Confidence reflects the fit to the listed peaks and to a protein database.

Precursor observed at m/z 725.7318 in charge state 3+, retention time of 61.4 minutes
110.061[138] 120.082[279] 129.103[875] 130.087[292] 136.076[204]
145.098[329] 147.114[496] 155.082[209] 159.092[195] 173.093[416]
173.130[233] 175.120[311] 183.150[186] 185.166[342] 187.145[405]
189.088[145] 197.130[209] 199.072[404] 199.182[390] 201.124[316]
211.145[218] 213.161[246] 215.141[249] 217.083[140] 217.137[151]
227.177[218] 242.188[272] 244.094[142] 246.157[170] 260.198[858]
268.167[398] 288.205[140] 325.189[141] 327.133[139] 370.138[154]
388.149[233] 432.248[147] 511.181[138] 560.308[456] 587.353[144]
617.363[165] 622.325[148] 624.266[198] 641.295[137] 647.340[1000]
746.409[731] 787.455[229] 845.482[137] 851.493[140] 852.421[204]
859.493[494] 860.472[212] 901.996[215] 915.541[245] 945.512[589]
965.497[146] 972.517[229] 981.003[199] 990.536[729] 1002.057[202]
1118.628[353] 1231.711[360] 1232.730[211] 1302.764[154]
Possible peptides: {"RTN[Deamidated]LGPKGTMKMLVSGAGDIK": 0.65, "RTNLGPKGTMKMLVSGAGDIK as its M+1 isotope": 0.30}
Observed mass: 2174.174 Da
Peak annotations, taking the likeliest candidate: 129.103 [y1-H2O+], 130.087 [y1-NH3+], 147.114 [y1+], 242.188 [y2-H2O+], 244.094 [internal-AGD], 260.198 [y2+], 268.167 [internal-LGP], 432.248 [y4+], 560.308 [y6+], 647.340 [y7+], 746.409 [y8+], 859.493 [y9+], 901.996 [y18++], 972.517 [y10-H2O+], 990.536 [y10+], 1118.628 [y11+]

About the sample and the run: Taxon: Homo sapiens. Fragmentation was done with HCD.